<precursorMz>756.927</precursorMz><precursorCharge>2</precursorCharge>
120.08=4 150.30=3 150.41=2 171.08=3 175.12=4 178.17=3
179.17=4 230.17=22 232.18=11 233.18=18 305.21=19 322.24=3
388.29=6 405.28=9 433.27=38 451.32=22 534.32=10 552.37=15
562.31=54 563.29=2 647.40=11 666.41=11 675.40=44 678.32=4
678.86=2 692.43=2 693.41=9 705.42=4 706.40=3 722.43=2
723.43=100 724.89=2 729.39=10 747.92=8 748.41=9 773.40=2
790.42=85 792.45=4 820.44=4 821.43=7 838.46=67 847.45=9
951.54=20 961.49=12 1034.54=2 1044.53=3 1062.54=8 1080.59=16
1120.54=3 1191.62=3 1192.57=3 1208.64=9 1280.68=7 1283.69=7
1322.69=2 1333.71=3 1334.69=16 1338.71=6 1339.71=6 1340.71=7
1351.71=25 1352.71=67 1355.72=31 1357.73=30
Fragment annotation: [(451.32, "y1"), (552.37, "y2"), (666.41, "y3"), (723.43, "y4"), (838.46, "y5"), (951.54, "y6"), (1080.59, "y7"), (433.27, "b1"), (562.31, "b2"), (675.40, "b3"), (790.42, "b4"), (847.45, "b5"), (961.49, "b6"), (1062.54, "b7"), (705.42, "y4-H2O"), (706.40, "y4-NH3"), (820.44, "y5-H2O"), (821.43, "y5-NH3"), (773.40, "b4-NH3"), (1044.53, "b7-H2O"), (405.28, "a1"), (534.32, "a2"), (647.40, "a3"), (1034.54, "a7"), (747.92, "precursor-H2O++"), (748.41, "precursor-NH3++"), (305.21, "tag ion")]
Assignment: (tmtpro)-QELN(deam)GNTK(tmtpro)
Posterior probability: 99%
Modifications: a TMTpro tag on the N-terminus, deamidation on N4 and a TMTpro tag on K8
Formula: C52[13C]14H111N13[15N]4O22
Matched intensity: 63%
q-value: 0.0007
Protein match: Apolipoprotein B-100 (APOB, P04114)
Residues: 3442-3449
Taxon: Homo sapiens
Measured neutral mass: 1511.839 Da

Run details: Sample from Homo sapiens. Protein digestion was performed with trypsin. The mass spectrometer used was Orbitrap Exploris 480, with HCD as the fragmentation method.